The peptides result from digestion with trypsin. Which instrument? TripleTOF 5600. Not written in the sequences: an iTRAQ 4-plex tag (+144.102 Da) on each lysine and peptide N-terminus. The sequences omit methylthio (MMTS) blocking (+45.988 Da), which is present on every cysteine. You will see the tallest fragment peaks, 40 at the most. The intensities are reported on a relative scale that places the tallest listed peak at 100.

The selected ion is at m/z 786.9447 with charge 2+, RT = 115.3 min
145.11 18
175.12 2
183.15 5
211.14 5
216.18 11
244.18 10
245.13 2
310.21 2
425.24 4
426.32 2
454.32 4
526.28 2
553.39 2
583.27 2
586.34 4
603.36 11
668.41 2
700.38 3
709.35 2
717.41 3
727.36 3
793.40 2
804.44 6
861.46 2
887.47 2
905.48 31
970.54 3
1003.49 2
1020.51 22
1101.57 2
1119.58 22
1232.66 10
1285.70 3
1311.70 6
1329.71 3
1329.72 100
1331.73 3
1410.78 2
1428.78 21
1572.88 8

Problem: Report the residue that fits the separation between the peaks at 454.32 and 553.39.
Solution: Between the peaks lies a gap of 99.07, matching valine (V), for which the residue mass is 99.07.

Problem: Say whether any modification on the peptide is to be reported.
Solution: No modifications to list.

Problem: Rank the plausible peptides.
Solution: {"VPLVDTSNPFIAR": "99%"}

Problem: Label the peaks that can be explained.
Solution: 145.11 is cleaved tag, 175.12 is y(1), 183.15 is int PL-CO, 211.14 is int PL, 216.18 is a(1), 244.18 is b(1), 245.13 is int PF, 310.21 is int PLV, 425.24 is int PLVD, 426.32 is a(3), 454.32 is b(3), 553.39 is b(4), 586.34 is y(5)-NH3, 603.36 is y(5), 668.41 is b(5), 700.38 is y(6)-NH3, 717.41 is y(6), 804.44 is y(7), 887.47 is y(8)-H2O, 905.48 is y(8), 970.54 is b(8), 1003.49 is y(9)-NH3, 1020.51 is y(9), 1101.57 is y(10)-H2O, 1119.58 is y(10), 1232.66 is y(11), 1311.70 is y(12)-H2O, 1329.72 is y(12), 1572.88 is p

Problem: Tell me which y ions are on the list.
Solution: y1, y5, y6, y7, y8, y9, y10, y11 and y12.

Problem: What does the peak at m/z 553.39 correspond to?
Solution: m/z 553.39, ion b(4), the first 4 residues (VPLV), charge 1+.

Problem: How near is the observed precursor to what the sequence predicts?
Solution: From the calculated m/z, 786.9469, an error of -2.8 ppm follows.